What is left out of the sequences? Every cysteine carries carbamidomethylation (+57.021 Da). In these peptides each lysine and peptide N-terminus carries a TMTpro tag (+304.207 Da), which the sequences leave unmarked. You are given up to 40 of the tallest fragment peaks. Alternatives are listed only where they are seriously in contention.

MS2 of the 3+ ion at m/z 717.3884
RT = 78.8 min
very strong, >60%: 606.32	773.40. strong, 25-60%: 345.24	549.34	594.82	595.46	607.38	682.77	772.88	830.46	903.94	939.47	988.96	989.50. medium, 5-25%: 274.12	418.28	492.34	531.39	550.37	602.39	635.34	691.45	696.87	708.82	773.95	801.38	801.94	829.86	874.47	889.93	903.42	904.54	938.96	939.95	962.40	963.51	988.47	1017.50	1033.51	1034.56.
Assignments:
274.12,y2+ +VR
345.24,y3+ +A
492.34,y4+ +F
549.34,y5+ +G
606.32,y6+ +G
962.40,y9+ +DQL
1033.51,y10+ +A
418.28,b1+ +L
531.39,b2+ +I
602.39,b3+ +A
874.47,b7+
989.50,b8+ +D
594.82,b10++ +QA
773.40,b13++ +DQL
829.86,b15++ +GG
903.94,b16++ +F
939.47,b17++ +A
988.96,b18++ +V
801.38,b14++ or y17-H2O++
607.38,y6+ M+1
Hits:
* LIAGSGADQADQLGGFAVR: 0.99
PTMs: only the fixed ones
Molecular formula: C87[13C]7H153N25[15N]2O30
Precursor mass error: -0.9 ppm
Intensity explained: 61%
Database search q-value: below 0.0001
Protein: Glycosyl transferase, family 2 (KY5_3198c, A0A291Q9L9)
Location: 891-909
Protein's organism: Streptomyces formicae
Observed mass: 2149.143 Da
Order not shown by the fragments: G4-A7, D11-L13

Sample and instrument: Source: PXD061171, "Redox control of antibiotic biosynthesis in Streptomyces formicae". Taxon: Streptomyces formicae. Conditions of this sample: material: whole-cell biomass; medium: SFM agar; time: 5 days growth. Enzymatic digestion was performed using trypsin. Instrument = Orbitrap Eclipse; fragmentation = CID. The fragment scans are low resolution (about ±0.5 m/z).